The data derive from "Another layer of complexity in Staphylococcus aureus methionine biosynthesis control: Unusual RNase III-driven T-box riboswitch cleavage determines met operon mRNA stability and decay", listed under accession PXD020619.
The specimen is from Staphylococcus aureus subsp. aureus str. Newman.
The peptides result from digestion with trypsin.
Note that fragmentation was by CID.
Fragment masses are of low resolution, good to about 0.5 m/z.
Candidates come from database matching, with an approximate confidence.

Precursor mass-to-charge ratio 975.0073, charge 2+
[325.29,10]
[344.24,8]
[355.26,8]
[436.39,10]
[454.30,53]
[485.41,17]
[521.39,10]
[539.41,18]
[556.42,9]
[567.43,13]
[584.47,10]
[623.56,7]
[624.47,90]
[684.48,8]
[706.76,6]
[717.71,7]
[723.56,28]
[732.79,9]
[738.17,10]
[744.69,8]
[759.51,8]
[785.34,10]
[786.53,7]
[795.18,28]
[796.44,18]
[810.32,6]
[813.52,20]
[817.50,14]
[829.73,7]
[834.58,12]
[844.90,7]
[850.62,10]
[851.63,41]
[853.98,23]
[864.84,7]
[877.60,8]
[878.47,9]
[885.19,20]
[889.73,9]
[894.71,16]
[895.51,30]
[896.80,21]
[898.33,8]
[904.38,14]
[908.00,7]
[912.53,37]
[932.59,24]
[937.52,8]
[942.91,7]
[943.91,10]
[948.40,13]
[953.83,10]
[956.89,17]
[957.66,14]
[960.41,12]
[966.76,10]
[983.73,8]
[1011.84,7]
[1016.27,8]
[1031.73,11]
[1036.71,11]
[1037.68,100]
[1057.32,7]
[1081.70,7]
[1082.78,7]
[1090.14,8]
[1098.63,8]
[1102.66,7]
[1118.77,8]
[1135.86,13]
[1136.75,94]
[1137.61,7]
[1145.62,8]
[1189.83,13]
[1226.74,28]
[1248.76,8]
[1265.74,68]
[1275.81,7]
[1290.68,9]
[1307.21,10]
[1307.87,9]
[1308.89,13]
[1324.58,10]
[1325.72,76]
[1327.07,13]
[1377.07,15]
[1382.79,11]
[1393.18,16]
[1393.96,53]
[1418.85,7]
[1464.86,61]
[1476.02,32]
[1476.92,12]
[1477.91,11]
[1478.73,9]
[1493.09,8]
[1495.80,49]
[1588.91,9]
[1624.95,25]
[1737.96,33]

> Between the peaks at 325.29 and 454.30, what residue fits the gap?
Observed difference: 129.01. Matching residue: glutamate (E). Residue mass: 129.04.

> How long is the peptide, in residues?
Residues: 19.

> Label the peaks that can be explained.
- 325.29: y3+ +LGK[+8.0142]
- 454.30: y4+ +E
- 567.43: y5+ +I
- 624.47: y6+ +G
- 723.56: y7+ +V
- 851.63: y8+ +Q
- 1037.68: y10+ +AD
- 1136.75: y11+ +V
- 1265.74: y12+ +E
- 1393.96: y13+ +Q
- 1464.86: y14+ +A
- 889.73: y17++ +EAL
- 485.41: b5+
- 556.42: b6+ +A
- 684.48: b7+ +Q
- 813.52: b8+ +E
- 912.53: b9+ +V
- 1098.63: b11+ +AD
- 1226.74: b12+ +Q
- 1325.72: b13+ +V
- 1382.79: b14+ +G
- 1495.80: b15+ +I
- 1624.95: b16+ +E
- 1737.96: b17+ +L
- 436.39: y4-H2O+
- 834.58: y8-NH3+
- 1118.77: y11-H2O+
- 1248.76: y12-NH3+
- 355.26: b4-NH3+
- 539.41: b6-NH3+
- 796.44: b8-NH3+
- 895.51: b9-NH3+
- 1081.70: b11-NH3+
- 344.24: a4+
- 1137.61: y11+ iso1

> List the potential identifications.
1. GNEALAQEVADQVGIELGK[+8.0142], 99%

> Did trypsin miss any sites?
None present.

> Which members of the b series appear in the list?
b5, b6, b7, b8, b9, b11, b12, b13, b14, b15, b16 and b17.